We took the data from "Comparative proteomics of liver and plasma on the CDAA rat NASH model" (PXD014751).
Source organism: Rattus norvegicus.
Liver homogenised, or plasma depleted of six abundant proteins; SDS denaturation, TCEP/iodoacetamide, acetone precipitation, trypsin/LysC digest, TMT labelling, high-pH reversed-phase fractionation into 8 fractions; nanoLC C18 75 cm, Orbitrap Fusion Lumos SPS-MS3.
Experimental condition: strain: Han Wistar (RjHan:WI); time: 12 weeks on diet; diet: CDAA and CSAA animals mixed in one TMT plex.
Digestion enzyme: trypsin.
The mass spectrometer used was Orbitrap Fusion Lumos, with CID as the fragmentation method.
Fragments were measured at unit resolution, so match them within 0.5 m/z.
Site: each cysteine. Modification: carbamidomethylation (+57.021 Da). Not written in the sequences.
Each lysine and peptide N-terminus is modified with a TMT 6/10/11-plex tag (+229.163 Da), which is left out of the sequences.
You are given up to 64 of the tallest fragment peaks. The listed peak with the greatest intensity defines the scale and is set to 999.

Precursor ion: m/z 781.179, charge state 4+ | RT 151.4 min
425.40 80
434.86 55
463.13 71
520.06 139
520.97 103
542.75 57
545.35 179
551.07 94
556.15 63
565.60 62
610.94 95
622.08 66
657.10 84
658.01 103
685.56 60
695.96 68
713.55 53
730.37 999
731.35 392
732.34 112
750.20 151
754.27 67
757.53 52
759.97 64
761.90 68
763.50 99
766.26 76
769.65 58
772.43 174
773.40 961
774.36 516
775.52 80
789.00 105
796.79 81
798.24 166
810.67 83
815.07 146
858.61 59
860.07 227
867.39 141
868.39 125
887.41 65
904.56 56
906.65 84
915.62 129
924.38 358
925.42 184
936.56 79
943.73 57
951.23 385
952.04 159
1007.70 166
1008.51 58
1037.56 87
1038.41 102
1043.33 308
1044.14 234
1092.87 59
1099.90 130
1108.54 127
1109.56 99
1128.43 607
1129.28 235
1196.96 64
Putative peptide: SLDLDPSKTNVSGGAIALGHPLGGSGSR
Confidence in the match: 0.99
Also possible: -
Theoretical neutral mass: 3120.6933 Da; Matched intensity: 67%; Backbone bonds with an ion: 15 of 27; From protein: 3-ketoacyl-CoA thiolase, mitochondrial (Acaa2, P13437); Position in protein: 333-360; Observed mass: 3120.687 Da
Identified fragments:
425.40 80 unknown
434.86 55 unknown
463.13 71 y5
520.06 139 y6
520.97 103 unknown
542.75 57 unknown
545.35 179 b3
551.07 94 unknown
556.15 63 unknown
565.60 62 unknown
610.94 95 unknown
622.08 66 unknown
657.10 84 unknown
658.01 103 b8++
685.56 60 unknown
695.96 68 unknown
713.55 53 unknown
730.37 999 y8
731.35 392 y8 13C
732.34 112 unknown
750.20 151 unknown
754.27 67 unknown
757.53 52 unknown
759.97 64 unknown
761.90 68 unknown
763.50 99 unknown
766.26 76 unknown
769.65 58 unknown
772.43 174 unknown
773.40 961 b5
774.36 516 b5 13C
775.52 80 unknown
789.00 105 unknown
796.79 81 y18++
798.24 166 b20+++
810.67 83 unknown
815.07 146 b11++
858.61 59 b12++
860.07 227 y25+++
867.39 141 y9
868.39 125 unknown
887.41 65 unknown
904.56 56 y20++
906.65 84 b14-H2O++
915.62 129 b14++
924.38 358 y10
925.42 184 y10 13C
936.56 79 unknown
943.73 57 unknown
951.23 385 b15++
952.04 159 unknown
1007.70 166 b16++
1008.51 58 unknown
1037.56 87 y11
1038.41 102 unknown
1043.33 308 b17++
1044.14 234 unknown
1092.87 59 unknown
1099.90 130 b18++
1108.54 127 y12
1109.56 99 y12 13C
1128.43 607 b19++
1129.28 235 unknown
1196.96 64 unknown